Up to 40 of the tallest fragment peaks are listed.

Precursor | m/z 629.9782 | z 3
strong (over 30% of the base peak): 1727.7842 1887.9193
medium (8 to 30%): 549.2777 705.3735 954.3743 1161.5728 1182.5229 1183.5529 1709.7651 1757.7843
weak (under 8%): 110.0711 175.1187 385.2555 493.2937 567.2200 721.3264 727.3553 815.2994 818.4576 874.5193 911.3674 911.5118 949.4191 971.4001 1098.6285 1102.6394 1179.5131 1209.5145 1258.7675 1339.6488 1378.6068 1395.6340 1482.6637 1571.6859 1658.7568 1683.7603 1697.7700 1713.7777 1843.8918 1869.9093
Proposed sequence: (+304.21)-TSPDLVPMGDWTSR with a sodium ion in place of a proton (+21.982 Da); the site is not settled (0.90)
Labelled peaks: y_1 at 175.12, b_2 at 493.29, y_4 at 549.28, y_6 at 721.33, b_4 at 727.36, y_8 at 949.42, y_10 at 1161.57, b_10 at 1339.65, y_12-NH3 at 1378.61, y_12 at 1395.63, y_13 at 1482.66, p at 1887.92

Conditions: This one is from Rattus norvegicus. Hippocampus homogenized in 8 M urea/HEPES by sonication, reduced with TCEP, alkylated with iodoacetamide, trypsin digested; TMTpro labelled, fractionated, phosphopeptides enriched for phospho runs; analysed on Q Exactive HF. Enzymatic digestion was performed using trypsin. Mass spectrometer used: Q Exactive HF.